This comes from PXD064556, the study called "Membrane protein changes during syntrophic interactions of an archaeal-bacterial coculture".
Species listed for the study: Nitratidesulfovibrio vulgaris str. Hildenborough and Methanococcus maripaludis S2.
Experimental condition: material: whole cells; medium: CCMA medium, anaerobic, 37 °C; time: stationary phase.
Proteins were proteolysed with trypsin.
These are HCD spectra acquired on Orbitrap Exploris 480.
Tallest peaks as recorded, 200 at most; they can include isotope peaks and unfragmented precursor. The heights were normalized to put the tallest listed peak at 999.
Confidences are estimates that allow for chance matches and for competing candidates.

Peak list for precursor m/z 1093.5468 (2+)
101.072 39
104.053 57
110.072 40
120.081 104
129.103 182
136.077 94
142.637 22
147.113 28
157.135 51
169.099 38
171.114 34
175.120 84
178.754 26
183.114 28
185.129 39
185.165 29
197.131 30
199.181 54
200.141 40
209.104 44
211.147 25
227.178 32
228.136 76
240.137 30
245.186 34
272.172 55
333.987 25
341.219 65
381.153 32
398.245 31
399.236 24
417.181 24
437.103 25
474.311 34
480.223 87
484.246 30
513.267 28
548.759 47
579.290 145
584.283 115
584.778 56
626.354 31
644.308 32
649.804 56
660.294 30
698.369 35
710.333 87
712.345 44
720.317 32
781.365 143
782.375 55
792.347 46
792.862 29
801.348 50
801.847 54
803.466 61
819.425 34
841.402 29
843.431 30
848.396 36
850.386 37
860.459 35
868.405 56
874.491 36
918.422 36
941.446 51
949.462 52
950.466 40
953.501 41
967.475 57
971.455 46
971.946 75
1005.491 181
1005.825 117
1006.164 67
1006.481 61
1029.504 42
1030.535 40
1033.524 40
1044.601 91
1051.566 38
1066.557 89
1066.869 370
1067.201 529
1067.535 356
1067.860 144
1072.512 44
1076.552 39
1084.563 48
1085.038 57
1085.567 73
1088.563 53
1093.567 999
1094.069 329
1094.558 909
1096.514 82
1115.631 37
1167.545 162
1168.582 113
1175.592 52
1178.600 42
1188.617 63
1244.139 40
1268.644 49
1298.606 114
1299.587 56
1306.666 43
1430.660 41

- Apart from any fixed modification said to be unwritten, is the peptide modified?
  No modification to report.

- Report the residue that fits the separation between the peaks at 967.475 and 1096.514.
  Here the gap is 129.039, a match for glutamate (E) with its residue mass of 129.043.

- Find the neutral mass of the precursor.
  2185.079 Da, where the mass equals 2 times (m/z − 1.00728).

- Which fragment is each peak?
  imm(M): 104.053
imm(H): 110.072
b2: 209.104
y2-H2O: 227.178
y2: 245.186
int(INL): 341.219
b4: 381.153
int(GINL): 398.245
int(MDGI): 417.181
b5: 480.223
b10²⁺: 484.246
b11²⁺: 548.759
b6: 579.290
b12²⁺: 584.283
b13²⁺: 649.804
b7: 710.333
b8: 781.365
b8 M+1: 782.375
b16-H2O²⁺: 792.347
b16²⁺: 801.348
b16²⁺ M+1: 801.847
b9-H2O: 850.386
b9: 868.405
b10-H2O: 949.462
b10-H2O M+1: 950.466
b10: 967.475
b19²⁺: 971.455
p-NH3²⁺: 1085.038
b11: 1096.514
b12: 1167.545
b13: 1298.606

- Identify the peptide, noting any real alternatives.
  1) AHGDVVMASVEAMMDGINLLI	0.99

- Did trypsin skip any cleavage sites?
  Missed cleavages: none.